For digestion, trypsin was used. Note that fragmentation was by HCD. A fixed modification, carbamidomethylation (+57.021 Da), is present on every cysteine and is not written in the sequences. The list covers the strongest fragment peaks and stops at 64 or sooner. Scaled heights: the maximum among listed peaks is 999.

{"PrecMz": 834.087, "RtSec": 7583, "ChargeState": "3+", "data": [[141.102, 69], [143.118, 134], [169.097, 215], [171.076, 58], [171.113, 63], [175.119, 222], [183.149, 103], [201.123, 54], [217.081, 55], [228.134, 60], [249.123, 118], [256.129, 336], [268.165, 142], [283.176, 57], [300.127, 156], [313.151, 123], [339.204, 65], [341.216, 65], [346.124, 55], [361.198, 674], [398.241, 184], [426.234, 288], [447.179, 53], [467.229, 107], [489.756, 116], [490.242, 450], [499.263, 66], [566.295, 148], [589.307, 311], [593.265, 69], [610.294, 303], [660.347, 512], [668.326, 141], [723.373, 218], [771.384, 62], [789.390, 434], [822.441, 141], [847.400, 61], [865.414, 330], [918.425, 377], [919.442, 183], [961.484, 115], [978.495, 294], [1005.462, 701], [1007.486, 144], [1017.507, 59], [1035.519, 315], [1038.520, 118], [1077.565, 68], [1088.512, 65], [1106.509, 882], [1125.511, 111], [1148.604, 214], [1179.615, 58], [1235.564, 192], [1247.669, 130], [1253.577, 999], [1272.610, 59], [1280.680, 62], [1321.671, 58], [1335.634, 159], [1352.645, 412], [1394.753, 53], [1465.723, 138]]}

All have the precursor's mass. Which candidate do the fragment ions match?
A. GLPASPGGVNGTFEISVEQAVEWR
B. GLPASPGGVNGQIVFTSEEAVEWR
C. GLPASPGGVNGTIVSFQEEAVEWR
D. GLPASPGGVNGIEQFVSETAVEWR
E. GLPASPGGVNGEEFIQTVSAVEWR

B, namely GLPASPGGVNGQIVFTSEEAVEWR.

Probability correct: 99%
Peaks accounted for: y1 at 175.119; y2 at 361.198; y3 at 490.242; y4 at 589.307; y5 at 660.347; y6 at 789.390; y7 at 918.425; y8 at 1005.462; y9 at 1106.509; y10 at 1253.577; y11 at 1352.645; y12 at 1465.723; b2 at 171.113; b3 at 268.165; b4 at 339.204; b5 at 426.234; b12 at 1035.519; b13 at 1148.604; b14 at 1247.669; b15 at 1394.753; y6-H2O at 771.384; y9-H2O at 1088.512; y10-H2O at 1235.564; y11-NH3 at 1335.634; b12-H2O at 1017.507; a2 at 143.118; a5 at 398.241; int. PA-CO at 141.102; int. PA at 169.097; int. SE at 217.081; int. FT at 249.123; int. PAS at 256.129; int. ASPG at 313.151; int. QIV at 341.216; int. SEE at 346.124